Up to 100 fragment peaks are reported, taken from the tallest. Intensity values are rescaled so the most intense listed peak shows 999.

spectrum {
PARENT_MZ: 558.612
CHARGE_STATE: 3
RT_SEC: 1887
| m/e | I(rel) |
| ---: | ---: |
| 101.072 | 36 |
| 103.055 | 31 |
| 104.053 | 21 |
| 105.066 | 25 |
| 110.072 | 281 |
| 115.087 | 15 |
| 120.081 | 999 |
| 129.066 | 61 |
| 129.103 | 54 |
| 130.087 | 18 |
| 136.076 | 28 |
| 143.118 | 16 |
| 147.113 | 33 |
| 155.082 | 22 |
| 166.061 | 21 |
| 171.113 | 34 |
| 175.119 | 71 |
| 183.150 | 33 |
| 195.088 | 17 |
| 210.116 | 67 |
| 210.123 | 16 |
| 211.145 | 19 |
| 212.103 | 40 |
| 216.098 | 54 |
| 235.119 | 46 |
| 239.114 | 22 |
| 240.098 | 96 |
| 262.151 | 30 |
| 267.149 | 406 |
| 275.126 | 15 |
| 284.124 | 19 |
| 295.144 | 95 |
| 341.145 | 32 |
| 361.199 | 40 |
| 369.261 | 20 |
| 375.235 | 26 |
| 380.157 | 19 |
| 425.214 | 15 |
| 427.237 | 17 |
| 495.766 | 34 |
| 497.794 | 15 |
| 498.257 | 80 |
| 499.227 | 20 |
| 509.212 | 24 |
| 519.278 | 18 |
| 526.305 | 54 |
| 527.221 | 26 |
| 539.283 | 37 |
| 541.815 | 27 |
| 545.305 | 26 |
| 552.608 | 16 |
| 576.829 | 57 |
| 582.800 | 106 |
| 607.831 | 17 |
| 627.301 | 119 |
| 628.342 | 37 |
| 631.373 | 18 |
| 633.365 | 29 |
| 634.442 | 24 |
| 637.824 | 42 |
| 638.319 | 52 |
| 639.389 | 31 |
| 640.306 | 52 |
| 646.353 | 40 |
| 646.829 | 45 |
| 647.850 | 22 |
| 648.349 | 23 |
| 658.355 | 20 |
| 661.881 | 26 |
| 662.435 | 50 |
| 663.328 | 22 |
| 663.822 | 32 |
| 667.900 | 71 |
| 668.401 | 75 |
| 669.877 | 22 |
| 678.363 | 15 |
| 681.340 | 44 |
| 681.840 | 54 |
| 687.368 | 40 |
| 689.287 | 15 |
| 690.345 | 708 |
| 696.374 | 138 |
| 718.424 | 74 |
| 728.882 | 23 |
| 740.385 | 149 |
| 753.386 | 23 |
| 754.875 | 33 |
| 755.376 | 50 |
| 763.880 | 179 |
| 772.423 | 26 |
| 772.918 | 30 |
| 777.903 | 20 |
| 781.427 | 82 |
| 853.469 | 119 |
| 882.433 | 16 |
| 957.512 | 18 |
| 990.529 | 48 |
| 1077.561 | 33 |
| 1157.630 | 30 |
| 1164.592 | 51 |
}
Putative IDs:
1. FFSQSSHLIEHWR, probability 99%
Modifications: none | Formula: C78H108N22O20 | Bond coverage: 12 of 12
Peaks accounted for: 175.119 y1 +R, 361.199 y2 +W, 498.257 y3 +H, 627.301 y4 +E, 740.385 y5 +I, 853.469 y6 +L, 427.237 y6 2+, 990.529 y7 +H, 495.766 y7 2+, 1077.561 y8 +S, 539.283 y8 2+, 1164.592 y9 +S, 582.800 y9 2+, 646.829 y10 2+ +Q, 690.345 y11 2+ +S, 763.880 y12 2+ +F, 295.144 b2 +FF, 637.824 y10-H2O 2+, 638.319 y10-NH3 2+, 681.340 y11-H2O 2+, 754.875 y12-H2O 2+, 267.149 a2, 552.608 parent-H2O 3+, 216.098 internal SQ, 425.214 internal SSHL, 101.072 imm. Q, 110.072 imm. H, 120.081 imm. F, 681.840 y11-H2O 2+ isotope, 755.376 y12-H2O 2+ isotope

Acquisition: In terms of species, the sample is from Homo sapiens. Recorded for this sample: strain: U2OS; material: cells; method: Q Exactive HF; fraction: F6. Digestion enzyme: trypsin. Fragmentation used: HCD.